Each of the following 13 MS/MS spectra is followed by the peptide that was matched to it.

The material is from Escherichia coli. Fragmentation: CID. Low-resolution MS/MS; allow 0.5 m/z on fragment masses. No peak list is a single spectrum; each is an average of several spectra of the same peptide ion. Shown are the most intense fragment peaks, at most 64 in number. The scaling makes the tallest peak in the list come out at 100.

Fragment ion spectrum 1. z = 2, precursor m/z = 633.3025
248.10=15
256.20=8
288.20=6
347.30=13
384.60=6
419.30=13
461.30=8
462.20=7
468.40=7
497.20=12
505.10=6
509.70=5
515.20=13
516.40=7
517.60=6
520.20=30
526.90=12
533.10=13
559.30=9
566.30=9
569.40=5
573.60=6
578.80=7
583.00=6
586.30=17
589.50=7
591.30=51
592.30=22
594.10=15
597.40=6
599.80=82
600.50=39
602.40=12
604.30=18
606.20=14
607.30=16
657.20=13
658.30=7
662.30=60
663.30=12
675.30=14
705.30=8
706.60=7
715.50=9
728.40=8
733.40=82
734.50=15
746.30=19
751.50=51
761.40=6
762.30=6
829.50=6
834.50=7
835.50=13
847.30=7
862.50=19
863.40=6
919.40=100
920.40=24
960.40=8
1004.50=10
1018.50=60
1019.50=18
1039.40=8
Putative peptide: SC[Carbamidomethyl]VGEAAATMLR
Confidence: 0.99
Calculated mass: 1264.5904 Da
Share of listed intensity explained: 60%
Protein's organism: Escherichia coli
Fragment annotation:
  919.40 y9
  733.40 y7
  662.30 y6
  1018.50 y10
  591.30 y5
  520.20 y4
  920.40 y9+i
  592.30 y5+i
  746.30 b8
  862.50 y8
  604.30 b6
  1019.50 y10+i
  586.30 b6-H2O
  248.10 b2
  734.50 y7+i
  675.30 b7
  515.20 b5-H2O
  533.10 b5
  657.20 b7-H2O
  419.30 y3
  663.30 y6+i
  960.40 b10-H2O
  847.30 b9
  658.30 b7-H2O+i
  288.20 y2
  863.40 y8+i
  505.10 a5
  509.70 y10²⁺

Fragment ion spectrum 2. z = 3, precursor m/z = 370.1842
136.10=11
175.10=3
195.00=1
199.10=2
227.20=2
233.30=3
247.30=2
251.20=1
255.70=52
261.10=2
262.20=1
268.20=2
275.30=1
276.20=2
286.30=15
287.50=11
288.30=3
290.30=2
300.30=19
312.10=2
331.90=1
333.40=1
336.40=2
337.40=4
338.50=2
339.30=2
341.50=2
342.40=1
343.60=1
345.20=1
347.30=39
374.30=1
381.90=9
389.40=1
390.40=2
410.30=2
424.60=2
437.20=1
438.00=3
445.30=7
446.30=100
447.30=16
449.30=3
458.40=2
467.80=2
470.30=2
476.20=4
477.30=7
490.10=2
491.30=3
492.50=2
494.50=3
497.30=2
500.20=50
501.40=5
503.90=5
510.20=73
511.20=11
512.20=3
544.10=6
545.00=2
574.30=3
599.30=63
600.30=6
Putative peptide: RLDDVYGDR
Confidence: 0.98
Calculated mass: 1107.5309 Da
Share of listed intensity explained: 57%
Protein's organism: Escherichia coli
Fragment annotation:
  510.20 y4
  599.30 b5
  255.70 y4²⁺
  500.20 b4
  347.30 y3
  300.30 b5²⁺
  511.20 y4+i
  136.10 Y immonium
  381.90 b6²⁺
  600.30 b5+i
  501.40 b4+i
  175.10 y1
  410.30 b7²⁺

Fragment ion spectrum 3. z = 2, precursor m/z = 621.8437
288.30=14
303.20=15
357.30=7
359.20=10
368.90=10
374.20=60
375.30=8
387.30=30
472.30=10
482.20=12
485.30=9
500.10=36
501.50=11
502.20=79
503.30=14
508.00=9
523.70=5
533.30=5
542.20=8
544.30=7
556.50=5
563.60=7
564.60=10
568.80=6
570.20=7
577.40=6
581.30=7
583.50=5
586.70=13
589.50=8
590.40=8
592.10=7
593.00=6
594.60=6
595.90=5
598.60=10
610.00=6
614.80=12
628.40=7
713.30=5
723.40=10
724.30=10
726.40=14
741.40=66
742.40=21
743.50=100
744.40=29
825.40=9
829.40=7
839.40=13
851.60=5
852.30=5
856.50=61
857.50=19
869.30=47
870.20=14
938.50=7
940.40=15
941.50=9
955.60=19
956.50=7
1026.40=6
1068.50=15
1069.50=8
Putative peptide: SAEVIQIQAQR
Confidence: 0.99
Calculated mass: 1241.6728 Da
Share of listed intensity explained: 79%
Protein's organism: Escherichia coli
Fragment annotation:
  743.50 y6
  502.20 y4
  741.40 b7
  856.50 y7
  374.20 y3
  869.30 b8
  500.10 b5
  387.30 b4
  744.40 y6+i
  742.40 b7+i
  857.50 y7+i
  955.60 y8
  1068.50 b10
  303.20 y2
  940.40 b9
  288.30 b3
  870.20 b8+i
  503.30 y4+i
  726.40 y6-NH3
  839.40 y7-NH3
  482.20 b5-H2O
  472.30 a5
  724.30 b7-NH3
  723.40 b7-H2O
  359.20 a4
  941.50 b9+i
  485.30 y4-NH3
  1069.50 b10+i
  375.30 y3+i
  938.50 y8-NH3
  956.50 y8+i
  628.40 b6
  357.30 y3-NH3
  852.30 b8-NH3
  851.60 b8-H2O

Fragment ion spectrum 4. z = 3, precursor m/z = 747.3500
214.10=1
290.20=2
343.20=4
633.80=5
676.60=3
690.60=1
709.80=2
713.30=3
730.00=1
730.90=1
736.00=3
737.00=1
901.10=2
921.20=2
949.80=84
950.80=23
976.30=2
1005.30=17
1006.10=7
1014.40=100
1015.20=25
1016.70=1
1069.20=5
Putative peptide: NVEPYEELGLAEDKFTDDR
Confidence: 0.90
Calculated mass: 2239.0281 Da
Share of listed intensity explained: 74%
Protein's organism: Escherichia coli
Fragment annotation:
  1014.40 y17²⁺
  949.80 y16²⁺
  1005.30 y17-H2O²⁺
  633.80 y11²⁺
  343.20 b3
  676.60 y17³⁺
  976.30 b17²⁺
  290.20 y2
  214.10 b2

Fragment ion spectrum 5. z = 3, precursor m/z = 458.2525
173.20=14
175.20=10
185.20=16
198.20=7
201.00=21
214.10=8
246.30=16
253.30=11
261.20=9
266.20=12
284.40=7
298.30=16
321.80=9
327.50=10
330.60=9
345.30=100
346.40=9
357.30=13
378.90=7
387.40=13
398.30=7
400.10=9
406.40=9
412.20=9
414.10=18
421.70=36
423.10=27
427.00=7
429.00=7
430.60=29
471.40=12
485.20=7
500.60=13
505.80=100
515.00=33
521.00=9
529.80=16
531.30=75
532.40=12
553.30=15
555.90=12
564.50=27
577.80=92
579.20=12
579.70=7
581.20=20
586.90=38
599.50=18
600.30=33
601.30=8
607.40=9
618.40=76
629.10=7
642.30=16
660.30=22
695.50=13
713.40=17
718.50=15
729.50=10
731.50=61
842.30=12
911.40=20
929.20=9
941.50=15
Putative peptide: TVNVADIESVVAR
Confidence: 0.99
Calculated mass: 1371.7358 Da
Share of listed intensity explained: 49%
Protein's organism: Escherichia coli
Fragment annotation:
  345.30 y3
  505.80 b10-H2O²⁺
  531.30 y5
  586.90 y11²⁺
  421.70 b8²⁺
  515.00 b10²⁺
  600.30 b6 or b12²⁺
  564.50 b11²⁺
  660.30 y6
  201.00 b2
  414.10 b4
  713.40 b7
  246.30 y2
  529.80 y10²⁺
  173.20 a2 or y3²⁺
  387.40 y7²⁺
  357.30 b7²⁺
  842.30 b8
  266.20 y5²⁺
  532.40 y5+i
  175.20 y1
  330.60 y6²⁺
  485.20 b5

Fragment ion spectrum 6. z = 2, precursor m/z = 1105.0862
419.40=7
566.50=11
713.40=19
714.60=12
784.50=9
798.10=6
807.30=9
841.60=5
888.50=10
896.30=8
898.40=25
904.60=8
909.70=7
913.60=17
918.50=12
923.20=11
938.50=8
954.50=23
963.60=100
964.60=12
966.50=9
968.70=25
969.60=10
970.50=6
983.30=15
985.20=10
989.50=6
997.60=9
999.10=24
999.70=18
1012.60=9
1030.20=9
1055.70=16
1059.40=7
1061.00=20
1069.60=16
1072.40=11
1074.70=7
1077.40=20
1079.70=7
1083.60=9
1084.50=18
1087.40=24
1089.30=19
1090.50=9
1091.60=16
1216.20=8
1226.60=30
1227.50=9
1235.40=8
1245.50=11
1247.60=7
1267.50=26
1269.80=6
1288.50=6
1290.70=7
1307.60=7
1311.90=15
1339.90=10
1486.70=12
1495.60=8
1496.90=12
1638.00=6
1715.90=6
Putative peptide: VLAPINDFINTLNAFFSAGGK
Confidence: 0.99
Calculated mass: 2208.1579 Da
Share of listed intensity explained: 41%
Protein's organism: Escherichia coli
Fragment annotation:
  963.60 y18²⁺
  1226.60 y12
  898.40 y9
  999.10 y19²⁺
  713.40 y7
  1069.60 a10
  1055.70 y20²⁺
  983.30 b9
  1311.90 b12
  1486.70 y14
  1496.90 b14
  566.50 y6
  1339.90 y13
  1227.50 y12+i
  966.50 b9-NH3
  784.50 y8
  419.40 y5
  1079.70 b10-H2O
  1715.90 y16

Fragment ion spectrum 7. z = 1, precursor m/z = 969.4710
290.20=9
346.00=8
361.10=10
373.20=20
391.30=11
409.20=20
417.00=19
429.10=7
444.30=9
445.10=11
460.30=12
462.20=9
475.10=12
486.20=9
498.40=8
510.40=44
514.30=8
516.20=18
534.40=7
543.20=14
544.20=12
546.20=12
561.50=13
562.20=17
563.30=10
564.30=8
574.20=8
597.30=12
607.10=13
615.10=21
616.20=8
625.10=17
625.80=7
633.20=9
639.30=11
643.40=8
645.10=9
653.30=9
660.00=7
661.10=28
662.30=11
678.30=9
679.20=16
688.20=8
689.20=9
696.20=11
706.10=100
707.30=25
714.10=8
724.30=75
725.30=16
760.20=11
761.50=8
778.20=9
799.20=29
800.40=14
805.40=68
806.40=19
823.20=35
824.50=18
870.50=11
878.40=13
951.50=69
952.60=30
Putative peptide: VAC[Carbamidomethyl]ETYVK
Confidence: 0.99
Calculated mass: 968.4637 Da
Share of listed intensity explained: 48%
Protein's organism: Escherichia coli
Fragment annotation:
  706.10 b6-H2O
  724.30 b6
  951.50 p-H2O
  805.40 b7-H2O
  510.40 y4
  823.20 b7
  799.20 y6
  409.20 y3
  806.40 b7-H2O+i
  725.30 b6+i
  543.20 b5-H2O
  460.30 b4
  870.50 y7
  639.30 y5
  391.30 y3-H2O
  696.20 a6

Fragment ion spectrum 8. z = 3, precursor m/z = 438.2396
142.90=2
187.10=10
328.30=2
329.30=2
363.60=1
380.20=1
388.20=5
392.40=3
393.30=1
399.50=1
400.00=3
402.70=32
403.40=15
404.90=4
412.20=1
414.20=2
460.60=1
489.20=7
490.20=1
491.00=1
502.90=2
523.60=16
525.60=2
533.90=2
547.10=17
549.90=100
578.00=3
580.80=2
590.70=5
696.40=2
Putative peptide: TLLMAGVSHDLR
Confidence: 0.90
Calculated mass: 1311.6969 Da
Share of listed intensity explained: 54%
Protein's organism: Escherichia coli
Fragment annotation:
  549.90 y10²⁺
  403.40 y3
  187.10 a2
  404.90 y11³⁺
  392.40 y7²⁺
  328.30 b3

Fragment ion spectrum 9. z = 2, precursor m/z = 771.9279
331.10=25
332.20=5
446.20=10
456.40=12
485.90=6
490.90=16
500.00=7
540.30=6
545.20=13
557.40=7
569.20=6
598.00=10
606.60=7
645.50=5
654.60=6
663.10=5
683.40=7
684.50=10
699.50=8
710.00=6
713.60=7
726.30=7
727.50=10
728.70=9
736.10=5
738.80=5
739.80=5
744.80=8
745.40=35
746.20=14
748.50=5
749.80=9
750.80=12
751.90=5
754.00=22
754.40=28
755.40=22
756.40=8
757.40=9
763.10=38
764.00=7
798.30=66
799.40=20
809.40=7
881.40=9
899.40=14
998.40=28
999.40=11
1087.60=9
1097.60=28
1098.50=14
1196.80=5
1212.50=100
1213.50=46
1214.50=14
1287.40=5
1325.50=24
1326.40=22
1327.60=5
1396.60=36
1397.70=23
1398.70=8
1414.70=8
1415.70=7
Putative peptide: VRAELNDTVVDIAK
Confidence: 0.99
Calculated mass: 1541.8413 Da
Share of listed intensity explained: 61%
Protein's organism: Escherichia coli
Fragment annotation:
  1212.50 b11
  798.30 b7
  1213.50 b11+i
  763.10 p-H2O²⁺
  1396.60 b13
  745.40 y7
  1097.60 b10
  998.40 b9
  331.10 y3
  1325.50 b12
  1397.70 b13+i
  1326.40 b12+i
  799.40 b7+i
  899.40 b8
  1098.50 b10+i
  545.20 y5
  999.40 b9+i
  446.20 y4
  1087.60 y10
  881.40 b8-H2O
  683.40 b6
  569.20 b5

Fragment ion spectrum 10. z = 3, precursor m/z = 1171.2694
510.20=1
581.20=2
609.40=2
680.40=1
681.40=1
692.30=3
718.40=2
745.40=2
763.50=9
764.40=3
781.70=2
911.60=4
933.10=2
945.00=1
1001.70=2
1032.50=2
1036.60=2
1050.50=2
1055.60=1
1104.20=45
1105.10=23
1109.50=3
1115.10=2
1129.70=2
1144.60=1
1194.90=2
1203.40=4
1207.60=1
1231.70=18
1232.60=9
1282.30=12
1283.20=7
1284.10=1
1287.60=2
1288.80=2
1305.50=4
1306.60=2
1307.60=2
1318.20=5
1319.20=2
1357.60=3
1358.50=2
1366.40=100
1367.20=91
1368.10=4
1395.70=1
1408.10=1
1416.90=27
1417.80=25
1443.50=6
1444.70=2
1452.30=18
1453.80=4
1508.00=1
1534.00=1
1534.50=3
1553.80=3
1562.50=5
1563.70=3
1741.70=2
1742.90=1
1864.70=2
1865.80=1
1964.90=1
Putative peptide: VAFAGYATPATGVVPPSIAYAQSYKPWPYDPVK
Confidence: 0.90
Calculated mass: 3510.7864 Da
Share of listed intensity explained: 50%
Protein's organism: Escherichia coli
Fragment annotation:
  1366.40 y25²⁺
  1104.20 y19²⁺
  1416.90 y26²⁺
  1452.30 y27²⁺
  1231.70 y22²⁺
  1282.30 y23²⁺
  763.50 b8-H2O or y20-H2O³⁺
  1562.50 y29²⁺
  1203.40 y21²⁺
  1305.50 b14
  1306.60 b14+i
  1287.60 b14-H2O
  609.40 b6

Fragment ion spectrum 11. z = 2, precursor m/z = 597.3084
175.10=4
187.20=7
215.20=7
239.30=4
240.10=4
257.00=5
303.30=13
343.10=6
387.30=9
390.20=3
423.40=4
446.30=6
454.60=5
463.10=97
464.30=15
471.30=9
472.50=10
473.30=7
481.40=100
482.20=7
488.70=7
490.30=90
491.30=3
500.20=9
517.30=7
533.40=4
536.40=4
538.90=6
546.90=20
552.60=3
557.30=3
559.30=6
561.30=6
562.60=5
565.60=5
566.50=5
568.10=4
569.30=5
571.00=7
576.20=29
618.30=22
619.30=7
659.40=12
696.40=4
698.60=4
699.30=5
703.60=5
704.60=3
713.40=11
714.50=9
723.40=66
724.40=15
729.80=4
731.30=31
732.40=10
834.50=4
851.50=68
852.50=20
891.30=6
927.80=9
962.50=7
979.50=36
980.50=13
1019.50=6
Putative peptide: TLQQFLC[Carbamidomethyl]QR
Confidence: 0.99
Calculated mass: 1192.6023 Da
Share of listed intensity explained: 67%
Protein's organism: Escherichia coli
Fragment annotation:
  463.10 y3
  490.30 y7²⁺
  851.50 y6
  723.40 y5
  979.50 y7
  731.30 b6
  576.20 y4
  618.30 b5
  852.50 y6+i
  546.90 y8²⁺
  724.40 y5+i
  464.30 y3+i
  303.30 y2
  980.50 y7+i
  713.40 b6-H2O
  732.40 b6+i
  471.30 b4
  962.50 y7-NH3
  187.20 a2
  215.20 b2
  619.30 b5+i
  559.30 y4-NH3
  446.30 y3-NH3
  343.10 b3
  1019.50 b8
  175.10 y1
  834.50 y6-NH3

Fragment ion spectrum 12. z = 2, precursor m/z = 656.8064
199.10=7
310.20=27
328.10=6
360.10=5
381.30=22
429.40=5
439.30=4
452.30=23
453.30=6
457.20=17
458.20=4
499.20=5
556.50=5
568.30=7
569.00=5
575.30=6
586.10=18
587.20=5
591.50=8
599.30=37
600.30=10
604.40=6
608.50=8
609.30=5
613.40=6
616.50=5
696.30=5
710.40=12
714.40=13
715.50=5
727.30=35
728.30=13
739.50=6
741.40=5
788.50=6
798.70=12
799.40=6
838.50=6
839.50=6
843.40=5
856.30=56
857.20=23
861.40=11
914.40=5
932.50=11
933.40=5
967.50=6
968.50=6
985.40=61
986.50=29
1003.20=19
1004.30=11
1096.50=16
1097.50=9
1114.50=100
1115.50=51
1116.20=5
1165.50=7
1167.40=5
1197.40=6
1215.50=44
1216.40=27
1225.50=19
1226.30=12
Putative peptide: PTEEEQFAAYK
Confidence: 0.99
Calculated mass: 1311.5983 Da
Share of listed intensity explained: 82%
Protein's organism: Escherichia coli
Fragment annotation:
  1114.50 y9
  985.40 y8
  856.30 y7
  1115.50 y9+i
  1215.50 y10
  599.30 y5
  727.30 y6
  1216.40 y10+i
  310.20 y2
  857.20 y7+i
  452.30 y4
  381.30 y3
  1003.20 b9
  586.10 b5
  457.20 b4
  1096.50 y9-H2O
  714.40 b6
  728.30 y6+i
  710.40 y6-NH3
  861.40 b7
  932.50 b8
  1004.30 b9+i
  600.30 y5+i
  1097.50 y9-H2O+i
  608.50 y10²⁺
  568.30 b5-H2O
  199.10 b2
  839.50 y7-NH3
  1197.40 y10-H2O
  968.50 y8-NH3
  967.50 y8-H2O
  838.50 y7-H2O
  453.30 y4+i
  328.10 b3
  696.30 b6-H2O
  843.40 b7-H2O
  933.40 b8+i
  715.50 b6+i
  587.20 b5+i
  914.40 b8-H2O
  439.30 b4-H2O
  458.20 b4+i

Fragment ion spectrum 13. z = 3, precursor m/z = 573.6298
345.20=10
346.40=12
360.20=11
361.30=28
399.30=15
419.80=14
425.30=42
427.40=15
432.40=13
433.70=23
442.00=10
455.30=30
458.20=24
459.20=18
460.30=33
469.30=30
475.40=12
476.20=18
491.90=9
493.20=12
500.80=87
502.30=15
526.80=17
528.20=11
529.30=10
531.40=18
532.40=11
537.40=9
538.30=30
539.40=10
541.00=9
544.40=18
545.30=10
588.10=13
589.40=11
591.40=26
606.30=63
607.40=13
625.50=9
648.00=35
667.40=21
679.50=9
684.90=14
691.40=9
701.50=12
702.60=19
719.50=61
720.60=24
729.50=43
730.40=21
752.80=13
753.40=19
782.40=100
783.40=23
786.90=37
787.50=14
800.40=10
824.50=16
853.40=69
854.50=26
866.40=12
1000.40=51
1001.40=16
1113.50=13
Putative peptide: QHNLIIFADEIYDK
Confidence: 0.99
Calculated mass: 1717.8675 Da
Share of listed intensity explained: 66%
Protein's organism: Escherichia coli
Fragment annotation:
  782.40 y6
  500.80 y8²⁺
  853.40 y7
  606.30 b5
  719.50 b6
  1000.40 y8
  729.50 b12²⁺
  425.30 y3
  786.90 b13²⁺
  648.00 b11²⁺
  460.30 b8-H2O²⁺
  538.30 y4
  469.30 b8²⁺
  591.40 b10²⁺
  854.50 y7+i
  720.60 b6+i
  433.70 b7²⁺
  783.40 y6+i
  667.40 y5
  526.80 b9²⁺
  1001.40 y8+i
  427.40 y7²⁺
  1113.50 y9
  607.40 b5+i
  493.20 b4
  701.50 b6-H2O
  866.40 b7
  360.20 b6²⁺
  539.40 y4+i